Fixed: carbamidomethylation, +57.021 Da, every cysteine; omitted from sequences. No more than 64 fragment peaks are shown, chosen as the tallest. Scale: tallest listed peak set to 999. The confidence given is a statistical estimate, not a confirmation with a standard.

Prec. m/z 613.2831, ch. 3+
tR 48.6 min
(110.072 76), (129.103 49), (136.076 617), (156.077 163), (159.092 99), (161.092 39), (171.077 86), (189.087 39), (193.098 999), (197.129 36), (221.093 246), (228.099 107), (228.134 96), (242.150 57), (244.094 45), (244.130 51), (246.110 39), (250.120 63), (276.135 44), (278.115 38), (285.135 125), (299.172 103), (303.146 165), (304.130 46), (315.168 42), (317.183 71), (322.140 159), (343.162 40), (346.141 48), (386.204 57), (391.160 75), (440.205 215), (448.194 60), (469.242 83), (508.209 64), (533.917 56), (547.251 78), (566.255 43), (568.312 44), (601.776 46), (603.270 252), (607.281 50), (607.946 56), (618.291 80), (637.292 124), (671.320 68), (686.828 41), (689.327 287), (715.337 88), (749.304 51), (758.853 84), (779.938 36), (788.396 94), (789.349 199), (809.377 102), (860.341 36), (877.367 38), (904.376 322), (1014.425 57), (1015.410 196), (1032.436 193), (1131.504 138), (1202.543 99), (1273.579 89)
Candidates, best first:
1) GYTSGVAAVQDWYHFH (confident)
Molecular formula: C86H112N22O24 | Calculated mass: 1836.8220 Da | Error: +3.0 ppm | Intensity explained: 87% | Cleavages seen: 14 of 15 | From protein: Epithelial sodium channel subunit delta (SCNN1D, P51172) | Species: Homo sapiens
Peaks accounted for: 110.072 -> immonium H; 136.076 -> immonium Y; 156.077 -> y1; 159.092 -> immonium W; 161.092 -> TS-CO internal; 171.077 -> TS-H2O internal; 189.087 -> TS internal; 193.098 -> a2; 221.093 -> b2; 228.099 -> TSG-H2O internal; 228.134 -> VQ internal; 242.150 -> VAA internal; 244.094 -> QD internal; 244.130 -> SGV internal; 246.110 -> TSG internal; 285.135 -> y2-H2O; 299.172 -> AVQ internal; 303.146 -> y2; 304.130 -> b3-H2O; 315.168 -> SGVA internal; 322.140 -> b3; 343.162 -> VQD internal; 391.160 -> b4-H2O; 440.205 -> y3; 508.209 -> y7-NH3++; 547.251 -> b6-H2O; 566.255 -> y8++; 601.776 -> y9++; 603.270 -> y4; 607.281 -> precursor-H2O+++; 618.291 -> b7-H2O; 637.292 -> y10++; 686.828 -> y11++; 689.327 -> b8-H2O; 715.337 -> y12++; 758.853 -> y13++; 788.396 -> b9-H2O; 789.349 -> y5; 809.377 -> y14++; 904.376 -> y6; 1014.425 -> y7-H2O; 1015.410 -> y7-NH3; 1032.436 -> y7; 1131.504 -> y8; 1202.543 -> y9; 1273.579 -> y10

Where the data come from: Taxon: Homo sapiens. Fragmentation used: HCD.